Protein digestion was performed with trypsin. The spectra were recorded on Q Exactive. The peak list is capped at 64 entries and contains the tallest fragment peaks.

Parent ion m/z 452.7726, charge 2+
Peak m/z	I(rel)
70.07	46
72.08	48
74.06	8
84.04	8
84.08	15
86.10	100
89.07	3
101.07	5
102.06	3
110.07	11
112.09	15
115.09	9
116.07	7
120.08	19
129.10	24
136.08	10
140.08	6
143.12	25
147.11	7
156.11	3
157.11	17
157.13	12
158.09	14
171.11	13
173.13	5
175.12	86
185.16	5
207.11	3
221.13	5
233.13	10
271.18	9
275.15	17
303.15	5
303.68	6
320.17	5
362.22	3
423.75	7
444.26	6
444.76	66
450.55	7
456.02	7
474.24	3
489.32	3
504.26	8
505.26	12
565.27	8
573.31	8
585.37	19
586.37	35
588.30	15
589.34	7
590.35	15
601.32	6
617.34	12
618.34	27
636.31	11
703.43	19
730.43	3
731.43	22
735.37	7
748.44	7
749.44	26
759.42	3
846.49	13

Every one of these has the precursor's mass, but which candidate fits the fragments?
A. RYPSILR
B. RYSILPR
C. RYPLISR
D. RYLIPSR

A, that is, RYPSILR. Matched b and y ions per candidate: 7 for A, 5 for B, 5 for C and 5 for D.

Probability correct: 0.98
Assigned peaks:
ion	m/z
imm. P	70.07
imm. L/I	86.10
imm. R-NH3	112.09
imm. Y	136.08
y1-H2O+	157.11
y1-NH3+	158.09
y1+	175.12
y2-NH3+	271.18
b2-NH3+	303.15
b2+	320.17
p-NH3++	444.26
b4+	504.26
y5+	585.37
a5+	589.34
b5+	617.34
b6+	730.43
y6+	748.44